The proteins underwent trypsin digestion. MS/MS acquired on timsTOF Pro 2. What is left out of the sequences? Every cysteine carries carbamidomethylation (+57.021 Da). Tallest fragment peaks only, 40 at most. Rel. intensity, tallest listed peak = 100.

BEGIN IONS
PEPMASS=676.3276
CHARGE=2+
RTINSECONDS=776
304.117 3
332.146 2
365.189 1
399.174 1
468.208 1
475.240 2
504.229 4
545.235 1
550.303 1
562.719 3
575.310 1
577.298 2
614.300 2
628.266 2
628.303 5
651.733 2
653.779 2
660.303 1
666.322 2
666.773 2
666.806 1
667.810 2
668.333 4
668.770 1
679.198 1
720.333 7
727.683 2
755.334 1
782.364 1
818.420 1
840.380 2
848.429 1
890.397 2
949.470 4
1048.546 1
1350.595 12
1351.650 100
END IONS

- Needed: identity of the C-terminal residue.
  Arginine (R)

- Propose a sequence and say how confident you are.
  SDTVTKPTESMR (confidence 99%)

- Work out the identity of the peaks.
  720.333 is y6, 848.429 is y7, 949.470 is y8, 475.240 is y8++, 1048.546 is y9, 304.117 is b3, 504.229 is b5, 365.189 is b7++, 667.810 is precursor-NH3++, 1351.650 is precursor

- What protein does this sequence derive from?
  Probable low-specificity L-threonine aldolase 2 (THA2, Q9FPH3), residues 14 to 25 (other genes whose proteins hold it: 2).

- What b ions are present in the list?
  b3, b5 and b7.